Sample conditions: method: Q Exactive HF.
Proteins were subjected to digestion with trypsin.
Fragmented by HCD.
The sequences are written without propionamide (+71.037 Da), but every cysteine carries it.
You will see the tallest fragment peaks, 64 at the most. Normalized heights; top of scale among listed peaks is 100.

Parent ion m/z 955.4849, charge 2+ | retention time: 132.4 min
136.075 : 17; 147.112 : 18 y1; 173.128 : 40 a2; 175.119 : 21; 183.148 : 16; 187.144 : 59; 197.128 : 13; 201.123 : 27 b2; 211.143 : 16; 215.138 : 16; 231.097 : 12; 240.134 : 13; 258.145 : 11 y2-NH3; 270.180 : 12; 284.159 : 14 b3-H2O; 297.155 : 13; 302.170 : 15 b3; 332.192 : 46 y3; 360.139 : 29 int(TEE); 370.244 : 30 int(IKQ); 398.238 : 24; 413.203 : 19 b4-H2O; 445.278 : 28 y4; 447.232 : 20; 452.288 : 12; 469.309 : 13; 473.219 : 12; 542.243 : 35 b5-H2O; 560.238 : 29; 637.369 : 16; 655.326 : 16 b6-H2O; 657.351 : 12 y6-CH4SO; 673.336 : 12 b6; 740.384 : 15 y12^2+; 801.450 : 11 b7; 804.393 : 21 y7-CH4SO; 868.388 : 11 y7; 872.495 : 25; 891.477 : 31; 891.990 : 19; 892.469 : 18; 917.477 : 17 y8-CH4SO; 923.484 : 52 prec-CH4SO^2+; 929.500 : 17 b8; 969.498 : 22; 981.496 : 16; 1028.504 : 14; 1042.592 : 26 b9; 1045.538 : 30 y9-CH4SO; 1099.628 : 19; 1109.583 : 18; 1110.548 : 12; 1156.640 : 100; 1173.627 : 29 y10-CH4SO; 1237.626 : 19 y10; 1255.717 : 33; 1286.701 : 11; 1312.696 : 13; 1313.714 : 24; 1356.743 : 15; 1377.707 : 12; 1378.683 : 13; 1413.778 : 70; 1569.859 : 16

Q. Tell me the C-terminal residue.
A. Residue: lysine (K).

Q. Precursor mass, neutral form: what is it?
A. The calculation (m/z − 1.00728) × 2 returns 1908.955 Da.

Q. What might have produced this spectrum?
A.
  SLTEEIKQIM[Oxidation]M[Oxidation]ELGQK: 99%
Likely also present: VGLAGVGTVGGGIAQILSGQR, charge 2, m/z 955.54; its peaks: y1 175.119, b3 270.180, b5 398.238, y4 447.232, y8 872.495, y12 1156.640, y13 1255.717, y15 1413.778, y17 1569.859